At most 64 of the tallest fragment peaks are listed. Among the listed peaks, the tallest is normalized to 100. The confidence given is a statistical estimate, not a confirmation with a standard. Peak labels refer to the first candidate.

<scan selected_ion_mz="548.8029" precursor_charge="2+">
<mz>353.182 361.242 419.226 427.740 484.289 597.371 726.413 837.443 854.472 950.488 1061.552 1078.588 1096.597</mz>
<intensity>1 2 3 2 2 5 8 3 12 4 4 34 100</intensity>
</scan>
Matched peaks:
b_3-H2O+	353.182
y_2+	361.242
y_6-NH3++	419.226
y_6++	427.740
y_4+	597.371
y_5+	726.413
y_6-NH3+	837.443
y_6+	854.472
b_7+	950.488
precursor+	1096.597
Top candidate: EIQEHVK(+86.04)K
Assignment confidence: 0.90
Mods: hydroxyisobutyrylation on K7 | Chemical formula: C48H81N13O16 | Monoisotopic mass: 1095.5924 Da | Error: -1.1 ppm | Matched intensity: 78% | Cleavages seen: 5 of 7 | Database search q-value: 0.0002 | Protein's organism: Mus musculus

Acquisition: Sampled organism(s): Mus musculus. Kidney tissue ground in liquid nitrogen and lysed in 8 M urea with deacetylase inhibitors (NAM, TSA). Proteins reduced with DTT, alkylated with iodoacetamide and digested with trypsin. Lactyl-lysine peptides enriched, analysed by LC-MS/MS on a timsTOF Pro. The sample: material: kidney. Protein digestion was performed with trypsin. Instrument: timsTOF Pro. Fragments with a clear isotope pattern were recalculated as singly charged ions.